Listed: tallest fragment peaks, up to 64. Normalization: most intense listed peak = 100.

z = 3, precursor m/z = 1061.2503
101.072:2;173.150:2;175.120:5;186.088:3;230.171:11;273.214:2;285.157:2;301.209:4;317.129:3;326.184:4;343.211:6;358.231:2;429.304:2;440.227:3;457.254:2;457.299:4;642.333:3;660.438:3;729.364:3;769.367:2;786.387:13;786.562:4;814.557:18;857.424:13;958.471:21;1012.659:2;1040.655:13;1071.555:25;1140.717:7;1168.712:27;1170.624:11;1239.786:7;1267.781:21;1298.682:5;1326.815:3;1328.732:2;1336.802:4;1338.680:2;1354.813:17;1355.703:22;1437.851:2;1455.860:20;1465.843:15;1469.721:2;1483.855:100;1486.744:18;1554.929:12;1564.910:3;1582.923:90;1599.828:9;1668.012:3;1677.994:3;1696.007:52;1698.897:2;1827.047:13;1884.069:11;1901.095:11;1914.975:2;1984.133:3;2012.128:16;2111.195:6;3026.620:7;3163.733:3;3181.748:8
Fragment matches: 101.072 imm Q | 175.120 y1 | 186.088 int(GQ) | 230.171 whole tag | 273.214 a1 | 285.157 int(GQV) | 301.209 b1 | 317.129 int(MGQ) | 326.184 y3-NH3 | 343.211 y3 | 358.231 b2 | 429.304 a3 | 440.227 y4-NH3 | 457.254 y4 | 457.299 b3 | 642.333 y6 | 729.364 y7 | 769.367 y8-NH3 | 786.387 y8 | 786.562 a4 | 814.557 b4 | 857.424 y9 | 958.471 y10 | 1012.659 a6 | 1040.655 b6 | 1071.555 y11 | 1140.717 a7 | 1168.712 b7 | 1170.624 y12 | 1239.786 a8 | 1267.781 b8 | 1298.682 y13 | 1326.815 a9 | 1336.802 b9-H2O | 1338.680 y14-NH3 | 1354.813 b9 | 1355.703 y14 | 1455.860 a10 | 1465.843 b10-H2O | 1469.721 y15-NH3 | 1483.855 b10 | 1486.744 y15 | 1554.929 a11 | 1564.910 b11-H2O | 1582.923 b11 | 1599.828 y16 | 1668.012 a12 | 1677.994 b12-H2O | 1696.007 b12 | 1698.897 y17 | 1827.047 b13 | 1884.069 b14 | 1914.975 y19 | 1984.133 a15 | 2012.128 b15 | 2111.195 b16 | 3181.748 prec
Top candidate: [TMT6plex]-AGVK[TMT6plex]PEQVSEVIMGQVLTAGSGQNPAR
Confidence in the match: 99%
Other contenders: none in contention
Mods: a TMT 6/10/11-plex tag on the N-terminus and a TMT 6/10/11-plex tag on K4
Formula: C131[13C]8H235N37[15N]2O43S
Error: -1.3 ppm
Bonds covered: 23 of 26
Neutral mass: 3180.729 Da
Order not fixed by the main ion series: P5-E6, G22-Q23, P25-A26

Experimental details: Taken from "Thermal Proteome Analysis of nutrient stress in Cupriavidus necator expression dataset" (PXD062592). The sample was sourced from Cupriavidus necator H16. Conditions of this sample: strain: H16; material: cells. Protease used: trypsin. Data acquired on Q Exactive. Peaks come from MaxQuant's processed lists, in which most multiply charged fragments are given as 1+.